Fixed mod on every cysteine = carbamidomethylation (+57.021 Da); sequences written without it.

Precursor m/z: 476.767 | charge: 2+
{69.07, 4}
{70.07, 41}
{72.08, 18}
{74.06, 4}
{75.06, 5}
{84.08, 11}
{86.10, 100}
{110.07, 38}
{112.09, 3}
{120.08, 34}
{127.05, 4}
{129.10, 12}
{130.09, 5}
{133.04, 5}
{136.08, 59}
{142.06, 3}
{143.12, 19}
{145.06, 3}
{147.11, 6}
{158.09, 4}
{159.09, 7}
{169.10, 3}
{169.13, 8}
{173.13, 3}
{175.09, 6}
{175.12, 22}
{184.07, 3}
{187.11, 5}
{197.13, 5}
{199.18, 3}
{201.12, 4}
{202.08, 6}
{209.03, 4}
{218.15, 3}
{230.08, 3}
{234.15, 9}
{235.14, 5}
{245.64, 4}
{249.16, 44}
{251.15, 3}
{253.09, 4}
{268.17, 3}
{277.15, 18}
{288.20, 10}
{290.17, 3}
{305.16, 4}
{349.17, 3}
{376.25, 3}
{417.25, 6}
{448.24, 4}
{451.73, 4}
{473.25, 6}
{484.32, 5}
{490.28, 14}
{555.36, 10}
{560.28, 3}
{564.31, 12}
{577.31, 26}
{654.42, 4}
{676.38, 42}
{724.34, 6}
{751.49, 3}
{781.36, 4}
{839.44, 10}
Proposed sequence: IYVSPAFR, probability 99%
Mods: none; Bond coverage: 5 of 7; Observed mass: 951.519 Da
Assignments:
  70.07 imm(P)
  72.08 imm(V)
  86.10 imm(L/I)
  112.09 imm(R-NH3)
  120.08 imm(F)
  136.08 imm(Y)
  158.09 y1-NH3
  169.10 internal-PA
  175.12 y1
  187.11 internal-VS
  245.64 y4++
  249.16 a2
  277.15 b2
  305.16 y2-NH3
  473.25 y4-NH3
  490.28 y4
  560.28 y5-NH3
  577.31 y5
  676.38 y6
  839.44 y7

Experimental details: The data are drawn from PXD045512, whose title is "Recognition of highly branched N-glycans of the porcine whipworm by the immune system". The specimen is from Trichuris suis. Digested with trypsin. The spectra were recorded on Q Exactive.